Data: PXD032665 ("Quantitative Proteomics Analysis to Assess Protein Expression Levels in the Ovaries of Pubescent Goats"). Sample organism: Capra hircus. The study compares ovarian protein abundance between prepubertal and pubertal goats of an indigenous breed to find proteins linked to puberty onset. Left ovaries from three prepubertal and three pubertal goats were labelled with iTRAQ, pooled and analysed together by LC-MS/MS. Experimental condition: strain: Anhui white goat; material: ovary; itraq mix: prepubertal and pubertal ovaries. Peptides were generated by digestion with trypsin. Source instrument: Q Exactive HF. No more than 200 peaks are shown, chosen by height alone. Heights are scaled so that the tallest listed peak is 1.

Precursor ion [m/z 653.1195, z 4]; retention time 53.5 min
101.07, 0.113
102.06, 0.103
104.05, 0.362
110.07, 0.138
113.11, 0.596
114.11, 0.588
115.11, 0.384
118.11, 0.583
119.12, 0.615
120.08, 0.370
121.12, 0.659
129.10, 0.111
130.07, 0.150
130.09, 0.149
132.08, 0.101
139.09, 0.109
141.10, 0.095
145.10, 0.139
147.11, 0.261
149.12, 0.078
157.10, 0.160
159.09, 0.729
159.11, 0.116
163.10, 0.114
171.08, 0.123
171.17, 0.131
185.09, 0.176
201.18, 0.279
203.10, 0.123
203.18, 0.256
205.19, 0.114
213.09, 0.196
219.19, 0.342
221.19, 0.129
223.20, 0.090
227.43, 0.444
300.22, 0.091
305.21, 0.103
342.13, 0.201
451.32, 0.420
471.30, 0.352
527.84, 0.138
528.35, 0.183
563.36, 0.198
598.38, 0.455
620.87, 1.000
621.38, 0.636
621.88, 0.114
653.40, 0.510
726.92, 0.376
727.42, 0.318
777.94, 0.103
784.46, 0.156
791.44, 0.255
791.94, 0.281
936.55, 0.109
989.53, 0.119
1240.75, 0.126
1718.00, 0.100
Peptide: (itraq8)-K(itraq8)FGIADPDEIMWFK(itraq8)
Estimated confidence: secure, 99%
Mass error: -0.1 ppm
Share of listed intensity explained: 64%
Bond coverage: 9 of 13
Neutral mass: 2608.449 Da
Assigned peaks: 451.32 is y1, 598.38 is y2, 784.46 is y3, 471.30 is b3²⁺, 527.84 is b4²⁺, 563.36 is b5²⁺, 1240.75 is b6, 620.87 is b6²⁺, 726.92 is b8²⁺, 791.44 is b9²⁺, 213.09 is internal-DP, 342.13 is internal-PDE, 102.06 is E immonium, 104.05 is M immonium, 159.09 is W immonium, 305.21 is whole tag, 113.11 is reporter, 114.11 is reporter, 115.11 is reporter, 118.11 is reporter, 119.12 is reporter, 121.12 is reporter, 621.38 is b6²⁺ isotope, 621.88 is b6²⁺ 2nd isotope, 727.42 is b8²⁺ isotope, 791.94 is b9²⁺ isotope